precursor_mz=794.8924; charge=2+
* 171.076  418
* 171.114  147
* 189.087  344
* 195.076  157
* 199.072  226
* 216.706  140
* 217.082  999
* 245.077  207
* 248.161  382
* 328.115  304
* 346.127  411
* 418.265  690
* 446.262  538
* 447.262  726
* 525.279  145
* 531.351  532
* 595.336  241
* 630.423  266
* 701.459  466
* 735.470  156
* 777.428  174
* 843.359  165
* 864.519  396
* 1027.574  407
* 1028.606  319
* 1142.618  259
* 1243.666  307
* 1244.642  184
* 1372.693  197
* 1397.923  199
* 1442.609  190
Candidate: TDETDYYAVLGLTK
Conf.: 99%
Mass error: +2.2 ppm; Explained intensity: 71%; Bond coverage: 10 of 13; Precursor neutral mass: 1587.770 Da; Order not fixed by the main ion series: T1-D2, G11-L12, T13-K14
Fragment matches:
| m/z | ion |
|---|---|
| 171.114 | int AV |
| 189.087 | a2 |
| 199.072 | b2-H2O |
| 217.082 | b2 |
| 245.077 | int DE |
| 248.161 | y2 |
| 328.115 | b3-H2O |
| 346.127 | b3 |
| 418.265 | y4 |
| 447.262 | int YAVL |
| 531.351 | y5 |
| 630.423 | y6 |
| 701.459 | y7 |
| 864.519 | y8 |
| 1027.574 | y9 |
| 1142.618 | y10 |
| 1243.666 | y11 |
| 1372.693 | y12 |

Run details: Experimental condition: organism: Plasmodium falciparum; strain: NF54; extract: streptavidin pull-down of biotinylated proteins; method: nanoLC-MS/MS Orbitrap Exploris 480 DDA positive mode. The protein sample was treated with trypsin for digestion. Fragmentation was done with HCD.